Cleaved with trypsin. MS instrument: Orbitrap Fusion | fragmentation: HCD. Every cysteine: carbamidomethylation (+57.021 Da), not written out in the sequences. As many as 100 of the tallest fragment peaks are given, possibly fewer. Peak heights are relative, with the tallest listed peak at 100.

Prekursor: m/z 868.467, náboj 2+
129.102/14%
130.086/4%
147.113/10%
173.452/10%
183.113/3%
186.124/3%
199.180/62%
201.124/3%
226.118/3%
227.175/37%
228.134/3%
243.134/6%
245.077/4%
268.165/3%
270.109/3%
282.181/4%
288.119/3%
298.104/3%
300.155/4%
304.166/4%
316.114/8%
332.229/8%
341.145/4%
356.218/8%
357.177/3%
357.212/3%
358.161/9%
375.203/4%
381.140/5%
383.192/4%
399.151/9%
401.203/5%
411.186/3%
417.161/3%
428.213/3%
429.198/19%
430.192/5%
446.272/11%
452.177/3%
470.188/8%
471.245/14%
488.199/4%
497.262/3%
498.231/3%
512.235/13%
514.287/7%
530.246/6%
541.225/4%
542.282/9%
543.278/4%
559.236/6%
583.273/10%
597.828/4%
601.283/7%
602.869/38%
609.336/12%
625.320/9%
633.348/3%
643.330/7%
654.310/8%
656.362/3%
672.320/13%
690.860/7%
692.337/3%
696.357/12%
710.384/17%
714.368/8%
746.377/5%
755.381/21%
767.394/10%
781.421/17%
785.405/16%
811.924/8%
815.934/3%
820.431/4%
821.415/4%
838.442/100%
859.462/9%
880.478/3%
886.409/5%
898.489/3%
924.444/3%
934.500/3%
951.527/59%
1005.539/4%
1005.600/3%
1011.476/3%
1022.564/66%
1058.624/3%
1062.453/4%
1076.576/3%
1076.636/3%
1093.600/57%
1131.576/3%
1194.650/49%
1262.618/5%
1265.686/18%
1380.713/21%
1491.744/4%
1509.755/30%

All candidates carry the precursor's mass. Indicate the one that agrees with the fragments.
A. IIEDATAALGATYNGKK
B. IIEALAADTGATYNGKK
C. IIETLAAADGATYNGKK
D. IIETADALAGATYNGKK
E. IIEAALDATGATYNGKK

A, peptide IIEDATAALGATYNGKK. Count the b and y ions that match: 27 for A, 15 for B, 15 for C, 19 for D and 15 for E.

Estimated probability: 0.99
Fragment assignments: {"129.102": "y1-18", "130.086": "y1-17", "147.113": "y1", "186.124": "GK internal", "199.180": "a2", "227.175": "b2", "243.134": "IE internal", "245.077": "ED internal", "270.109": "DAT-18 internal", "288.119": "DAT internal", "298.104": "EDA-18 internal", "316.114": "EDA internal", "332.229": "y3", "356.218": "b3", "357.212": "TAAL internal", "358.161": "IED internal", "417.161": "EDAT internal", "429.198": "IEDA internal", "446.272": "y4", "471.245": "b4", "514.287": "a5", "542.282": "b5", "597.828": "y12^2", "609.336": "y5", "625.320": "b6-18", "633.348": "y13^2", "643.330": "b6", "690.860": "y14^2", "696.357": "b7-18", "710.384": "y6", "714.368": "b7", "746.377": "y15-18^2", "755.381": "y15^2", "767.394": "b8-18", "781.421": "y7", "785.405": "b8", "811.924": "y16^2", "820.431": "y8-18", "821.415": "y8-17", "838.442": "y8", "859.462": "parent-18^2", "880.478": "b9-18", "898.489": "b9", "934.500": "y9-17", "951.527": "y9", "1005.539": "y10-17", "1022.564": "y10", "1076.576": "y11-17", "1093.600": "y11", "1194.650": "y12", "1265.686": "y13", "1380.713": "y14", "1491.744": "y15-18", "1509.755": "y15"}